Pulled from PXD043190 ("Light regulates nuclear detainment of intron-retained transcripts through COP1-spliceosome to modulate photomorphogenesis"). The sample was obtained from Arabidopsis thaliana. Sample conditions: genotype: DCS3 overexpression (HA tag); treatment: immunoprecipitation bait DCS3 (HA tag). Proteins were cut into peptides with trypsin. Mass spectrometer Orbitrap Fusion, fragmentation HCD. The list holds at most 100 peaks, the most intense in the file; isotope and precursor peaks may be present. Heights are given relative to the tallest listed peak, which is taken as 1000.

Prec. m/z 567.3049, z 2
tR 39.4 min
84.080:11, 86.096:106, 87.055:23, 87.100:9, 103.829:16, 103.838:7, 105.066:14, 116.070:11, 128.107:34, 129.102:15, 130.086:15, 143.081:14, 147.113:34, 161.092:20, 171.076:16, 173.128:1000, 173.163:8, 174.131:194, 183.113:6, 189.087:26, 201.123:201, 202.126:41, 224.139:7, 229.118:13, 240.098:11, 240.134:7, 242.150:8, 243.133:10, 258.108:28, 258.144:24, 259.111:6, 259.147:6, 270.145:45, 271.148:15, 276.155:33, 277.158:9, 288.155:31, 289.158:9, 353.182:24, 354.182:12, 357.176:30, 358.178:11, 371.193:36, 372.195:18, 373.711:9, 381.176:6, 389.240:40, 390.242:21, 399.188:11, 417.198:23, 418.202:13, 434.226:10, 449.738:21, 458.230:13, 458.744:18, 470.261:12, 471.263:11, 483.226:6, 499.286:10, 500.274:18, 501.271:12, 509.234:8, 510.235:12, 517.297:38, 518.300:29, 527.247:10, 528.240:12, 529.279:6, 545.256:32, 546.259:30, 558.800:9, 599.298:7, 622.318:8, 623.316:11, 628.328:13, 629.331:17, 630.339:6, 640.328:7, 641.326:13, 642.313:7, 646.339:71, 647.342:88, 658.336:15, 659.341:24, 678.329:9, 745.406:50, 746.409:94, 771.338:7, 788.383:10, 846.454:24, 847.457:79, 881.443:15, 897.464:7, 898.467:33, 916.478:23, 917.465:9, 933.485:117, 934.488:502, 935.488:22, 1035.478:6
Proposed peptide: SISTVEQIEK
Certainty: almost certain, 99%
Chemical formula: C48H84N12O19
Error: -2.0 ppm
Explained intensity: 63%
Bond coverage: 8 of 9
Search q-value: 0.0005
Precursor neutral mass: 1132.595 Da
Fragment ions: {"84.080": "imm K-NH3", "86.096": "imm L/I", "87.100": "imm L/I 13C", "129.102": "y1-H2O", "130.086": "y1-NH3", "147.113": "y1", "161.092": "ST-CO internal", "171.076": "ST-H2O internal", "173.128": "a2", "174.131": "a2 13C", "183.113": "b2-H2O", "189.087": "ST internal", "201.123": "b2", "202.126": "b2 13C", "229.118": "VE internal", "240.098": "EQ-H2O internal", "242.150": "QI internal", "243.133": "IE internal", "258.108": "EQ internal", "258.144": "y2-H2O", "259.111": "EQ internal 13C", "259.147": "y2-H2O 13C", "270.145": "b3-H2O", "271.148": "b3-H2O 13C", "276.155": "y2", "277.158": "y2 13C", "288.155": "b3", "289.158": "b3 13C", "357.176": "VEQ internal", "358.178": "VEQ internal 13C", "371.193": "b4-H2O", "372.195": "b4-H2O 13C", "389.240": "y3", "390.242": "y3 13C", "417.198": "STVE internal", "418.202": "STVE internal 13C", "470.261": "b5-H2O", "499.286": "y4-H2O", "500.274": "y4-NH3", "517.297": "y4", "599.298": "b6-H2O", "628.328": "y5-H2O", "646.339": "y5", "745.406": "y6", "846.454": "y7", "933.485": "y8"}